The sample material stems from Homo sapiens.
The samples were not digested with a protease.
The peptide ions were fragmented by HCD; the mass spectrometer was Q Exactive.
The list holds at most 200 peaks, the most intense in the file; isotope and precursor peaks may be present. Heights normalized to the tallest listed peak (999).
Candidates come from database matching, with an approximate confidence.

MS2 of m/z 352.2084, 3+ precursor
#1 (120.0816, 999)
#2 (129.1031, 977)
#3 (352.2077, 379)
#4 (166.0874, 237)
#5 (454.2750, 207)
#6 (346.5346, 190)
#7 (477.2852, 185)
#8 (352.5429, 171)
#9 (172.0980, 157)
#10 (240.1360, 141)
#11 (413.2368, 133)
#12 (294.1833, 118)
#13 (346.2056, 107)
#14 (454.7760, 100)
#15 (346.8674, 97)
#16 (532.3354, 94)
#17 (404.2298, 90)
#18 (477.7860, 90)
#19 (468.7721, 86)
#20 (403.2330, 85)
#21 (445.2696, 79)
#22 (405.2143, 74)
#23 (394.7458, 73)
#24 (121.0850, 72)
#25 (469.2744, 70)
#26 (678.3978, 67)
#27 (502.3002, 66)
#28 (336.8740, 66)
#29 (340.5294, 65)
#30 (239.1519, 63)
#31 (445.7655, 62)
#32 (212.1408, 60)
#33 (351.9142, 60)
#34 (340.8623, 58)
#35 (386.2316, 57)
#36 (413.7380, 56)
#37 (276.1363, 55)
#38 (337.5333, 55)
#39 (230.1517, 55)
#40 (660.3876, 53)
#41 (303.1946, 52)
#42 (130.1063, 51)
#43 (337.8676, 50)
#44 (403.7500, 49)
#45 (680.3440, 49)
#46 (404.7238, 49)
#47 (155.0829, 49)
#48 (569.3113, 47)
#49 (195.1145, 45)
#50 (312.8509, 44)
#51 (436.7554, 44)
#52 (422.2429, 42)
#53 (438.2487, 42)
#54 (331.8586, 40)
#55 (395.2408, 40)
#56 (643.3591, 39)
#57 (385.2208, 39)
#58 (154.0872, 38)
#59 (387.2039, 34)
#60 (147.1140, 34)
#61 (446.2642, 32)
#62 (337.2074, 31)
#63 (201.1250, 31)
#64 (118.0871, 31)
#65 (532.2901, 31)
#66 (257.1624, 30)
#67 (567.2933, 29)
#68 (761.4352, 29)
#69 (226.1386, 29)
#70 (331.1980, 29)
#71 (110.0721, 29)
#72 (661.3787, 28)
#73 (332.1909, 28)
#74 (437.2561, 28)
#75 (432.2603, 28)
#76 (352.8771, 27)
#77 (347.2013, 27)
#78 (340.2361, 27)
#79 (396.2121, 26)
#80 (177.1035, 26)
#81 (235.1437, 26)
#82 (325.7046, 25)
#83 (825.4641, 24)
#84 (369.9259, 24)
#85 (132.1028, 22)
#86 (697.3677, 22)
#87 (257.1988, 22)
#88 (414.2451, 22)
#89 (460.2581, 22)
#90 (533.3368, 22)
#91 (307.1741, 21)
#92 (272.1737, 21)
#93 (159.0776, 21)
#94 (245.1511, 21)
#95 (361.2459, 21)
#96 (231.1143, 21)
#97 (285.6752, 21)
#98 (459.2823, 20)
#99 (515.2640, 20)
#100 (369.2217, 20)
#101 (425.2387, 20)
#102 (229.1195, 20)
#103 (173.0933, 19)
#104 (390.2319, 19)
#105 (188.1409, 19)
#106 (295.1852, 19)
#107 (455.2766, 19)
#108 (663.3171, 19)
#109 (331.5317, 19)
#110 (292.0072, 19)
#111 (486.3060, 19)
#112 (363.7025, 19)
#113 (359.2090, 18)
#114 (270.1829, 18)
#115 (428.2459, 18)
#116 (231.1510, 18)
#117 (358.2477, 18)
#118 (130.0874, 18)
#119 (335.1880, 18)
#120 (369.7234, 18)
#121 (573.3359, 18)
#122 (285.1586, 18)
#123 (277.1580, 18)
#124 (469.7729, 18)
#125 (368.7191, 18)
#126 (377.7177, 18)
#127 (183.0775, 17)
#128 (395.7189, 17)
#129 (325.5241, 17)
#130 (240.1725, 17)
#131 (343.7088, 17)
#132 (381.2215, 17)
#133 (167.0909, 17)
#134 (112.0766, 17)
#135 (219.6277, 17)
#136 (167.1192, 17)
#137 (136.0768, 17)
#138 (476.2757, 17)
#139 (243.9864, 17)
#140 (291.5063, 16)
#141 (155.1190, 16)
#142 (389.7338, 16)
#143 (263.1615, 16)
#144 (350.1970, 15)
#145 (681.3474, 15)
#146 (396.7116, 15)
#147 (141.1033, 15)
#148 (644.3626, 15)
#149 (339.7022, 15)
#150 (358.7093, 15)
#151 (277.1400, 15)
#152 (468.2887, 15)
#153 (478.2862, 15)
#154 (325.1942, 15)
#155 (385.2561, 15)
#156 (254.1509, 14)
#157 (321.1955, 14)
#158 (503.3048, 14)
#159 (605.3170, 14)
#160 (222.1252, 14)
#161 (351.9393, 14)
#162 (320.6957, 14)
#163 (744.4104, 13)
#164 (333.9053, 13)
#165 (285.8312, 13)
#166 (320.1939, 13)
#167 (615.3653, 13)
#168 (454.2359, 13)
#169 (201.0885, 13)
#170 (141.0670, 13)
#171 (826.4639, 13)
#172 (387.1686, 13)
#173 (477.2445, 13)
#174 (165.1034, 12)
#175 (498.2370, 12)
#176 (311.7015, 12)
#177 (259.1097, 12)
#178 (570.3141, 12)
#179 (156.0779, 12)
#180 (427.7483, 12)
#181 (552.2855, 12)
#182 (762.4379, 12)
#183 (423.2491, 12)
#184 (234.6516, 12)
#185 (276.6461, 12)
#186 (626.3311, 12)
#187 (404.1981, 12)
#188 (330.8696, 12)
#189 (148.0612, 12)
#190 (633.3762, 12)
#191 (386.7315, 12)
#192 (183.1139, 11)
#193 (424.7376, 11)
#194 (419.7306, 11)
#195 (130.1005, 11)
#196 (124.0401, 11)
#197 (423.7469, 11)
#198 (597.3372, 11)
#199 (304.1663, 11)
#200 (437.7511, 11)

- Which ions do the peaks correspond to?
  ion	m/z
y1	166.0874
y2	294.1833
y3	422.2429
y4	569.3113
y4++	285.1586
y5	697.3677
y6	825.4641
y6++	413.2368
y7++	477.2852
b2	230.1517
b3	358.2477
b4	486.3060
b5	633.3762
b6	761.4352
b6++	381.2215
b7++	445.2696
y2-NH3	277.1580
y3-H2O	404.2298
y3-NH3	405.2143
y4-NH3	552.2855
y4-NH3++	276.6461
y5-NH3	680.3440
y6-NH3++	404.7238
y7-NH3++	468.7721
b2-H2O	212.1408
b3-H2O	340.2361
b4-H2O++	234.6516
b4-NH3++	235.1437
b5-H2O	615.3653
b6-NH3	744.4104
b7-NH3++	436.7554
precursor-H2O+++	346.2056
precursor-NH3+++	346.5346
precursor+++	352.2077
int(KQ)	257.1624
int(KK)	257.1988
int(QF)	276.1363
int(KKQ)	385.2561
int(QFQ)	404.1981
int(KQFQ)	532.2901
imm(F)	120.0816
imm(F) isotope	121.0850
y1 isotope	167.0909
int(QF) isotope	277.1400
y2 isotope	295.1852
precursor-NH3+++ isotope	346.8674
precursor-NH3+++ 2nd isotope	347.2013
precursor+++ isotope	352.5429
precursor+++ 2nd isotope	352.8771
y6++ isotope	413.7380
y3 isotope	423.2491
b7-NH3++ isotope	437.2561
y7-NH3++ isotope	469.2744
y7-NH3++ 2nd isotope	469.7729
y7++ isotope	477.7860
y7++ 2nd isotope	478.2862
y4 isotope	570.3141
y5-NH3 isotope	681.3474
b6 isotope	762.4379
y6 isotope	826.4639

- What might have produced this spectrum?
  {"TKKQFQKF": 0.99}

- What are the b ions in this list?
  b2, b3, b4, b5, b6 and b7.